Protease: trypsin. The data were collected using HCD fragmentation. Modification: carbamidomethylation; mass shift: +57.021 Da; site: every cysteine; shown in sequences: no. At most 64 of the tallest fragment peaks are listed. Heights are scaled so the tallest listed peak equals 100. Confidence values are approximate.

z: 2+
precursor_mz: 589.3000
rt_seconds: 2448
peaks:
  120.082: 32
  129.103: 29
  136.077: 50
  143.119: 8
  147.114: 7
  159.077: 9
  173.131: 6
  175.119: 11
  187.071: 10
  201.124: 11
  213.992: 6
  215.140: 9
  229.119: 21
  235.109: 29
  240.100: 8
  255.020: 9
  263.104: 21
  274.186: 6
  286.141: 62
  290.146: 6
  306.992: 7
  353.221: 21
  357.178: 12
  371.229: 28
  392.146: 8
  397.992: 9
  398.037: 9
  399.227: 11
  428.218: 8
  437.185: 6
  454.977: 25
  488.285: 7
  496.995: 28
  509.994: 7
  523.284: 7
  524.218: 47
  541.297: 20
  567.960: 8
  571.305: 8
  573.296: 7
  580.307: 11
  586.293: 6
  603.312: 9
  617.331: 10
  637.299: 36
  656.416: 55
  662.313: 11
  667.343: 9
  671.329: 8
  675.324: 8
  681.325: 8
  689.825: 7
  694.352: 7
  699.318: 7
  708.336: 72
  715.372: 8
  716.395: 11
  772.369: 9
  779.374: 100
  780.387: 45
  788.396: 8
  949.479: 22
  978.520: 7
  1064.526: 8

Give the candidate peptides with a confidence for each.
IDGLAALSM[+15.9949]DR (0.99)

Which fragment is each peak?
175.12: y1; 201.12: a2; 229.12: b2; 286.14: b3; 290.15: y2; 357.18: internal-DGLA; 371.23: a4; 399.23: b4; 437.19: y3; 523.28: b6-H2O; 524.22: y4; 541.30: b6; 637.30: y5; 708.34: y6; 715.37: y7-CH4SO; 779.37: y7; 949.48: y9

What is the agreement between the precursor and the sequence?
Referenced to the computed m/z of 589.2977, the error is +3.9 ppm.